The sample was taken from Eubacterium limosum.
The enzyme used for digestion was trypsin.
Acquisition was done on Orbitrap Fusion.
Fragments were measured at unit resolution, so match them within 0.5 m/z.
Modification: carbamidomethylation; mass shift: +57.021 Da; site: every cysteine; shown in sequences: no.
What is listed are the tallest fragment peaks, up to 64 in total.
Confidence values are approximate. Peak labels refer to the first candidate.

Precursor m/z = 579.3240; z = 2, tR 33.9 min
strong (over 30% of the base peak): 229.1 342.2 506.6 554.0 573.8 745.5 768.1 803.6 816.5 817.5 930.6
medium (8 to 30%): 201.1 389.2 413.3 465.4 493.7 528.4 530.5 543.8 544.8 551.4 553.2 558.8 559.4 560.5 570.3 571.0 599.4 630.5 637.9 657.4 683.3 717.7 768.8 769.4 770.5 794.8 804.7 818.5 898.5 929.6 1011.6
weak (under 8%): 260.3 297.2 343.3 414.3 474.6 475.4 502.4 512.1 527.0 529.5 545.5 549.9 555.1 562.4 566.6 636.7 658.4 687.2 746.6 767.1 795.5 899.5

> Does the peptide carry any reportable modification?
No, none to report.

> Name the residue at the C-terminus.
K (lysine).

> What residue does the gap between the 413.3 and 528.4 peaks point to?
A residue mass of 115.0, that of aspartate (D), matches the observed gap of 115.1.

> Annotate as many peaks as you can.
y2 (260.3), y3 (389.2), y4 (502.4), y5 (559.4), y6 (630.5), y7 (745.5), y8 (816.5), y9 (929.6), y9++ (465.4), b2 (229.1), b3 (342.2), b4 (413.3), b5 (528.4), b6 (599.4), b8 (769.4), b9 (898.5), b10 (1011.6), a2 (201.1), precursor-H2O++ (570.3), b4 isotope (414.3), b5 isotope (529.5), y7 isotope (746.6), b8 isotope (770.5), y8 isotope (817.5), b9 isotope (899.5)

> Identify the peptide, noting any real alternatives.
DLLADAGLELK - 99%

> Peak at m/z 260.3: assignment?
What appears at m/z 260.3 is y2, namely the last 2 residues (LK), charge 1+.

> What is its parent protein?
FAD/NAD(P)-binding oxidoreductase (B2M23_20655, A0AAC9QYG2), residues 357 to 367 (not unique: other genes encoding it, 2).